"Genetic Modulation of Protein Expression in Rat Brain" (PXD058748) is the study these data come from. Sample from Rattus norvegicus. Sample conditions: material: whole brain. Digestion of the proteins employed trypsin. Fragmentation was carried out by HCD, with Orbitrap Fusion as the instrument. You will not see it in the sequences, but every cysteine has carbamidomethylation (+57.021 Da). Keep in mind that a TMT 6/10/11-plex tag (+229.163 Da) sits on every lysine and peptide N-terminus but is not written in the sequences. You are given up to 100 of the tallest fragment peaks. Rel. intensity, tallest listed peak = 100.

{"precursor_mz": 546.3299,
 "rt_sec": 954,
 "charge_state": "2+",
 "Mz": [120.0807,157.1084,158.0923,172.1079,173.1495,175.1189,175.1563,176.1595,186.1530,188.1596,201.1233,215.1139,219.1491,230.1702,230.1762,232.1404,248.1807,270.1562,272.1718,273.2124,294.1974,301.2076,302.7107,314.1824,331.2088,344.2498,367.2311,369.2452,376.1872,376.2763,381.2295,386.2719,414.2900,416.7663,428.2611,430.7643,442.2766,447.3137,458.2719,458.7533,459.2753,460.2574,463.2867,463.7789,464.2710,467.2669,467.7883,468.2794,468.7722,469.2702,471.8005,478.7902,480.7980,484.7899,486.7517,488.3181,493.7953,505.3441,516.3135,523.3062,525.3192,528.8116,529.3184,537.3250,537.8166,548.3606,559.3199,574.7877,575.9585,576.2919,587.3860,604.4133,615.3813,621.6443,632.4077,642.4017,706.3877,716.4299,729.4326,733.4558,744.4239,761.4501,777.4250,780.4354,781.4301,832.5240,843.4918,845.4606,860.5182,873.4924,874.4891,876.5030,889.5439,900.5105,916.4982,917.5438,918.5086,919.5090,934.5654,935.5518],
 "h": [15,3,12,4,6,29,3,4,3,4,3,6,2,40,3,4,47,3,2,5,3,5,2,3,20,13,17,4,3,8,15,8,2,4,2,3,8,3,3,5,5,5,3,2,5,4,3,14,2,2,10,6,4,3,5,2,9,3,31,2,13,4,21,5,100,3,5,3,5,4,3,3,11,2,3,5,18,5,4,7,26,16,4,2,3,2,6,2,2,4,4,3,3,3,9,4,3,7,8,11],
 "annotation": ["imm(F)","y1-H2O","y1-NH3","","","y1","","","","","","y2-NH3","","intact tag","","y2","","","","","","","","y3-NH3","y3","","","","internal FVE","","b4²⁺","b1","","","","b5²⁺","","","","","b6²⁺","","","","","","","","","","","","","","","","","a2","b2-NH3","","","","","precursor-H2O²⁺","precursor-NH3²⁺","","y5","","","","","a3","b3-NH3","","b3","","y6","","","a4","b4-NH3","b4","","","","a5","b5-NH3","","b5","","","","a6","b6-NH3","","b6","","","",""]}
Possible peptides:
#1 RFVEVGR (near certain, 99%)
Molecular formula: C46[13C]4H83N14[15N]O12
Theoretical neutral mass: 1090.6450 Da
Precursor error: +0.2 ppm
Intensity explained: 52%
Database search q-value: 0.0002